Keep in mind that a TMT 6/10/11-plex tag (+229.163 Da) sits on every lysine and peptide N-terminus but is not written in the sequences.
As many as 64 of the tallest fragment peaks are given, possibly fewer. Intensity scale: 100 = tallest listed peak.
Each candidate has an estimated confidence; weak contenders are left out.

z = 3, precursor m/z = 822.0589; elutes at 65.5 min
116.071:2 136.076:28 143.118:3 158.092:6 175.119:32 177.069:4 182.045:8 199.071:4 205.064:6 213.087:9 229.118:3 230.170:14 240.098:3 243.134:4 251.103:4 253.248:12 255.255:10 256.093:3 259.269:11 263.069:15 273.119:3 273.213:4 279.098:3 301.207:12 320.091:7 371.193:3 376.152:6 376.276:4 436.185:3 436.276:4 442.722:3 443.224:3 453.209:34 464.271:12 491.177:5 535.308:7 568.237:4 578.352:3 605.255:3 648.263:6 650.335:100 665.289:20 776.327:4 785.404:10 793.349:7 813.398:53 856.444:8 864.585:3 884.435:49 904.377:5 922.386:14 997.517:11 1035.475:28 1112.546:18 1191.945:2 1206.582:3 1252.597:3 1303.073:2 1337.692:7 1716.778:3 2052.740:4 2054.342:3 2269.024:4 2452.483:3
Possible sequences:
1) AYADYALDM(+15.99)GIIEQPDYDR, 99%
PTMs: oxidation on M9
Molecular formula: C106[13C]4H163N24[15N]O37S
Theoretical neutral mass: 2463.1467 Da
Error: +3.3 ppm
Share of listed intensity explained: 84%
Cleavages seen: 15 of 18
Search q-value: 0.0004
Taxon: Pisum sativum
Observed mass: 2463.155 Da
What each peak is: b4 650.335 | b5 813.398 | b6 884.435 | y3 453.209 | y1 175.119 | y8 1035.475 | Y immonium 136.076 | y5 665.289 | b8 1112.546 | int. DM(+15.99) 263.069 | cleaved tag 230.170 | y7 922.386 | b1 301.207 | b2 464.271 | b7 997.517 | a5 785.404 | int. PD 213.087 | a6 856.444 | y6 793.349 | int. DM(+15.99)G 320.091 | b3 535.308 | y5-NH3 648.263 | int. LDM(+15.99) 376.152 | y1-NH3 158.092 | int. M(+15.99)G 205.064 | int. PDYD 491.177 | y7-H2O 904.377 | int. M(+15.99)G-CO 177.069 | a2 436.276 | int. IE 243.134 | int. DY-CO 251.103 | y6-NH3 776.327 | a1 273.213 | y4 568.237 | y2-NH3 273.119 | int. DY 279.098 | b10-CH4SO 1252.597 | y3-NH3 436.185 | int. IEQ 371.193 | int. LD 229.118

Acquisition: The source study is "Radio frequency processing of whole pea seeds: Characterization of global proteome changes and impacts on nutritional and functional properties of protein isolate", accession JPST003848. The sample was sourced from Lathyrus oleraceus subsp. oleraceus. The sample: material: seed protein isolate. Proteins were proteolysed with trypsin. Instrument for these spectra: Q Exactive.